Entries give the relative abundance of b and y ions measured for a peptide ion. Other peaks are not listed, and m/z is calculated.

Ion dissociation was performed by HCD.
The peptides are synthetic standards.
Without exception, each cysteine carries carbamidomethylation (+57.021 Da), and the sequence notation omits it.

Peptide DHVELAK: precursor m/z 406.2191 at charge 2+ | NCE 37
253.093  1.00 "b2+"
147.113  0.47 "y1+"
352.162  0.38 "b3+"
481.204  0.33 "b4+"
218.150  0.23 "y2+"
331.234  0.10 "y3+"
559.345  0.09 "y5+"
594.288  0.07 "b5+"
348.706  0.04 "y6++"

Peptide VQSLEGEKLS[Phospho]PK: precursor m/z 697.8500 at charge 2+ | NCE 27
1167.566  1.00 "y10+"
228.134  0.79 "b2+"
584.286  0.45 "y10++"
648.316  0.45 "y11++"
838.407  0.44 "y7+"
967.450  0.35 "y8+"
244.166  0.33 "y2+"
315.166  0.29 "b3+"
1080.534  0.19 "y9+"
411.164  0.15 "y3+"
984.536  0.11 "b9+"
652.343  0.09 "y5+"
557.293  0.08 "b5+"
524.248  0.07 "y4+"
147.113  0.06 "y1+"
428.250  0.05 "b4+"
540.770  0.05 "y9++"
1151.534  0.05 "b10+"
781.386  0.04 "y6+"

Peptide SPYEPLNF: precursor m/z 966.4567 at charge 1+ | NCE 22
490.266  1.00 "y4+"
477.198  0.20 "b4+"
801.378  0.19 "b7+"
687.335  0.16 "b6+"
619.309  0.10 "y5+"
280.129  0.05 "y2+"
574.251  0.04 "b5+"
782.372  0.04 "y6+"
348.155  0.02 "b3+"
879.425  0.02 "y7+"